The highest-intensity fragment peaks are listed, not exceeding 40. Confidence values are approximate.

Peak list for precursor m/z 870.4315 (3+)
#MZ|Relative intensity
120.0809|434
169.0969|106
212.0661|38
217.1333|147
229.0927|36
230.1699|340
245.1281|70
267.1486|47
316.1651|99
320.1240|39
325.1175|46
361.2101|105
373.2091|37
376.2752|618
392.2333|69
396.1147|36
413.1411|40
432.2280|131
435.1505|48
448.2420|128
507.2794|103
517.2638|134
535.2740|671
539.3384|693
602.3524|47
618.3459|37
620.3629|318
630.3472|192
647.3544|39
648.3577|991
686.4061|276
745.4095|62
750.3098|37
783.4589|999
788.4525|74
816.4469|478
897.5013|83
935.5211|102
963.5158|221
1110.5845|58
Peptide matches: {"[TMT6plex]-MSSIPAFFGDDSNNNPFYK[TMT6plex]": "firm, 99%"}
Elemental formula: C113[13C]8H175N25[15N]2O35S
Mass error: +2.0 ppm
Matched intensity: 94%
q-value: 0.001
Source protein: Hemocyanin type 1 (A0A7R6RYX0)
Neutral mass: 2608.273 Da
Stretches of unproven order: G9-N14
Assigned peaks: [(120.08, "imm F"), (169.10, "PA internal"), (217.13, "PF-CO internal"), (229.09, "NN internal"), (230.17, "intact tag"), (245.13, "PF internal"), (316.17, "PAF internal"), (320.12, "FGD internal"), (361.21, "b1"), (376.28, "y1"), (392.23, "y4 2+"), (435.15, "FGDD internal"), (448.24, "b2"), (507.28, "a3"), (517.26, "b3-H2O"), (535.27, "b3"), (539.34, "y2"), (620.36, "a4"), (630.35, "b4-H2O"), (648.36, "b4"), (686.41, "y3"), (745.41, "b5"), (783.46, "y4"), (788.45, "a6"), (816.45, "b6"), (897.50, "y5"), (935.52, "a7"), (963.52, "b7"), (1110.58, "b8")]

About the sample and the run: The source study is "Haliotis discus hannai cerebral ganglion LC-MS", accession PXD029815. The analysed material came from Haliotis discus hannai. The digesting enzyme was trypsin. Instrument used: LTQ FT. Fragmentation used: HCD.